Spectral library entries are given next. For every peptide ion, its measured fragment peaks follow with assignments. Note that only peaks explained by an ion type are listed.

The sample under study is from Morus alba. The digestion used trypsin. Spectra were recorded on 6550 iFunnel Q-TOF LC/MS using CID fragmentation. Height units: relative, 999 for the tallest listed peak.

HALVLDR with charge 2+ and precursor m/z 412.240
72.081	508	Imm-V
110.070	999	Imm-H
175.122	103	y(1)
181.105	260	a(2)
209.102	870	b(2)
304.178	177	b(3)-18
322.183	230	b(3)
502.299	169	y(4)
615.392	747	y(5)
686.430	361	y(6)
Estimated probability: 0.90

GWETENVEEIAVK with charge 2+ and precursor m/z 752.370
102.055	185	Imm-E
147.114	168	y(1)
216.110	370	a(2)
244.106	999	b(2)
246.180	129	y(2)
259.091	85	int EE
317.214	246	y(3)
373.146	162	b(3)
430.298	142	y(4)
456.183	91	b(4)-18
471.247	48	int VEEI
603.240	96	b(5)
688.383	168	y(6)
717.282	60	b(6)
743.358	218	precursor-18(2+)
799.327	58	b(7)-17
901.499	140	y(8)
1012.533	76	y(9)-18
1013.519	43	y(9)-17
1030.539	97	y(9)
1131.591	186	y(10)
1242.607	59	y(11)-18
1260.634	80	y(11)
1261.628	83	y(11) iso1
Estimated probability: 0.99